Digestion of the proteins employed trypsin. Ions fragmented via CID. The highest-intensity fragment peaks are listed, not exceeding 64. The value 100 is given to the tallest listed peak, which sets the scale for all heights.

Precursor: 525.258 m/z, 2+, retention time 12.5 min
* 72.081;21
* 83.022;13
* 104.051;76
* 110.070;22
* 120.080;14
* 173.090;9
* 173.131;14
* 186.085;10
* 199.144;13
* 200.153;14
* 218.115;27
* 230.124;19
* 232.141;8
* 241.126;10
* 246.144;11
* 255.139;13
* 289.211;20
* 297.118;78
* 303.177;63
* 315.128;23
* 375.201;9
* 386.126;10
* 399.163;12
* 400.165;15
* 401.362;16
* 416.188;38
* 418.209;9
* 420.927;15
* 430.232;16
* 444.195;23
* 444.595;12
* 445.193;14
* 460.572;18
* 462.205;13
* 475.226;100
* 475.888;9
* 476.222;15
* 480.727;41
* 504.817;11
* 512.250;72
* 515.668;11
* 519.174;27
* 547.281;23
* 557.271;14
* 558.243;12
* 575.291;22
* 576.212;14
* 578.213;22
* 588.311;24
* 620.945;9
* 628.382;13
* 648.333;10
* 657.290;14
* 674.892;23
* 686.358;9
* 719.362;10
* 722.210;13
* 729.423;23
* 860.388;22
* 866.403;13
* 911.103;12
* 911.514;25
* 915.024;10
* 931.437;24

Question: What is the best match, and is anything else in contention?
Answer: EANFLGDQR
Reliability: probable, 90%
Lower-ranked matches: none found

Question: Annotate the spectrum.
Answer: [(303.18, "y2+"), (418.21, "y3+"), (475.23, "y4+"), (588.31, "y5+"), (315.13, "b3+"), (462.21, "b4+"), (575.29, "b5+"), (297.12, "b3-H2O+"), (444.20, "b4-H2O+"), (557.27, "b5-H2O+"), (173.09, "a2+"), (375.20, "int NFL"), (120.08, "immonium F")]

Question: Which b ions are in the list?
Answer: b3, b4 and b5.

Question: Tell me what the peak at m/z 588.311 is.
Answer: Identity of m/z 588.311: y5+ - the last 5 residues (LGDQR), charge 1+.

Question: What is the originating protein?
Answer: Uncharacterized protein (A0A3Q2H3V5), residues 148 to 156; the same sequence is also encoded elsewhere (other genes: 5).

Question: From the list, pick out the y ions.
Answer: y2, y3, y4 and y5.